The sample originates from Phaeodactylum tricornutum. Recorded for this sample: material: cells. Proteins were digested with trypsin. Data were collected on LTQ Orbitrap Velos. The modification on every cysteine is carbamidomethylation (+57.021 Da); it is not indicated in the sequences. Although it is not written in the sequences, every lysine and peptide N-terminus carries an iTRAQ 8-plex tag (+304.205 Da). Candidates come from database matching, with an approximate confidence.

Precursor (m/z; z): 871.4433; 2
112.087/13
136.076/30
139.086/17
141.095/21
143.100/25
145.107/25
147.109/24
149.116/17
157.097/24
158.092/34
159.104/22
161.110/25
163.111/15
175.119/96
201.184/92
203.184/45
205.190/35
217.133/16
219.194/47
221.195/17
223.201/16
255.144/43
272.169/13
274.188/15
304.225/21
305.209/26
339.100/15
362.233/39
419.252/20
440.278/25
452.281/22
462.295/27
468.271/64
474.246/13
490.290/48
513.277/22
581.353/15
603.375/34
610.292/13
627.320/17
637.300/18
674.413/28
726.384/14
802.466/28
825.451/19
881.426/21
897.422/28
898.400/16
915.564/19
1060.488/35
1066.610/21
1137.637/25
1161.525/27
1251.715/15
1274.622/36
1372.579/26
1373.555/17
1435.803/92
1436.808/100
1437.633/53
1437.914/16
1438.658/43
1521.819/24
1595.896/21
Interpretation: YLTYP[Oxidation]FYAGGNR, more likely than not, 70%
Peak identities:
175.119  y1
468.271  b1
1274.622  y11
1060.488  y9
158.092  y1-NH3
136.076  imm(Y)
897.422  y8
1161.525  y10
440.278  a1
637.300  y6
581.353  b2
474.246  y5
112.087  imm(R-NH3)